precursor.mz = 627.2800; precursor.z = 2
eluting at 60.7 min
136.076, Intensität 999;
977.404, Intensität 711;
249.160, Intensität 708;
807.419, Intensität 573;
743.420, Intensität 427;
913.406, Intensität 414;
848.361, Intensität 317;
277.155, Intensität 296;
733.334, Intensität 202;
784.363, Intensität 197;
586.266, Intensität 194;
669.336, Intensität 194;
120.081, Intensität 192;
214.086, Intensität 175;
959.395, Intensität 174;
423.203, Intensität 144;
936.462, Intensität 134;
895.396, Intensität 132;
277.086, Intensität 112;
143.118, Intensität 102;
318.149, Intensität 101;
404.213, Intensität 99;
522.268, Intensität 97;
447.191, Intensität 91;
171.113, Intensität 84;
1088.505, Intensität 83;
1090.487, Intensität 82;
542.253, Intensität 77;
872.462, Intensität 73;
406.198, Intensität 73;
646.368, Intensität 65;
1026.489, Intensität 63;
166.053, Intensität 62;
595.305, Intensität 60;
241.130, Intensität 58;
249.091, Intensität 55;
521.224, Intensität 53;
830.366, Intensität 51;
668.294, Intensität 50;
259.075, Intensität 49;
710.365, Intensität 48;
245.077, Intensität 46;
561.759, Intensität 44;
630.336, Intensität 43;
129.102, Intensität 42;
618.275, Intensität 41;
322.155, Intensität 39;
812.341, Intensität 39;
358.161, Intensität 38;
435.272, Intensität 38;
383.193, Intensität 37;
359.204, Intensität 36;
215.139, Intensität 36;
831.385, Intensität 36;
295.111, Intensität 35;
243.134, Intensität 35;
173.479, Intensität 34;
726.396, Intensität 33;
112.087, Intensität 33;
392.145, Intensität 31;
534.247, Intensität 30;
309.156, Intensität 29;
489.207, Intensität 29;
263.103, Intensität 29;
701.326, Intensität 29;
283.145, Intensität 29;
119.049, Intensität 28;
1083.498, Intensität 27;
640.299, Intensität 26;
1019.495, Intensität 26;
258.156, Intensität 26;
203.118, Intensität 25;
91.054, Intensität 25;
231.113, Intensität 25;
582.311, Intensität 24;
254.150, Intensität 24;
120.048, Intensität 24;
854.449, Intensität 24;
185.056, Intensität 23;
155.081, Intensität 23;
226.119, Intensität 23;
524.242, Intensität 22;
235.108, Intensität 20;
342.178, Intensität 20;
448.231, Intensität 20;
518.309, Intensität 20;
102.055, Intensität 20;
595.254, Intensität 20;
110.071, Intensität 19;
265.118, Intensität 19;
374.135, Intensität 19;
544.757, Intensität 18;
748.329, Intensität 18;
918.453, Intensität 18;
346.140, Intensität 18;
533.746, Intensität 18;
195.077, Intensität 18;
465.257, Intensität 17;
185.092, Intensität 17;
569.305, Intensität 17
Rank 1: YLEDFYTRM[+15.9949] (near certain)
PTMs: oxidation on M9
Elemental formula: C57H80N12O18S
Calculated monoisotopic mass: 1252.5434 Da
Bonds covered: 8 of 8
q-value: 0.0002
Species: Homo sapiens
Precursor neutral mass: 1252.545 Da
Fragment matches: 102.055 = imm(E) | 112.087 = imm(R-NH3) | 120.081 = imm(F) | 136.076 = imm(Y) | 166.053 = y(1) | 215.139 = internal LE-CO | 235.108 = internal DF-CO | 243.134 = internal LE | 245.077 = internal ED | 249.160 = a(2) | 258.156 = y(2)-CH4SO | 263.103 = internal DF | 265.118 = internal YT | 277.155 = b(2) | 322.155 = y(2) | 358.161 = internal LED | 359.204 = y(3)-CH4SO | 374.135 = internal EDF-H2O | 392.145 = internal EDF | 406.198 = b(3) | 423.203 = y(3) | 489.207 = y(7)++ | 521.224 = b(4) | 522.268 = y(4)-CH4SO | 544.757 = b(8)++ | 586.266 = y(4) | 618.275 = precursor-H2O++ | 640.299 = a(5) | 668.294 = b(5) | 669.336 = y(5)-CH4SO | 733.334 = y(5) | 784.363 = y(6)-CH4SO | 848.361 = y(6) | 913.406 = y(7)-CH4SO | 959.395 = y(7)-H2O | 977.404 = y(7) | 1026.489 = y(8)-CH4SO | 1088.505 = b(8) | 1090.487 = y(8)

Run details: Sample: Homo sapiens. The sample: run type: fraction series; strain: SK-N-MC expressing HLA-A*02:01; material: cells; health: Ewing sarcoma; treatment: interferon gamma; dose: 100 IU/mL; time: 24 h; extract: HLA class I peptides (bb7.2 immunoprecipitation); fraction: 4. The peptides were analyzed without enzymatic digestion. Note that the data were acquired on Orbitrap Fusion with HCD fragmentation.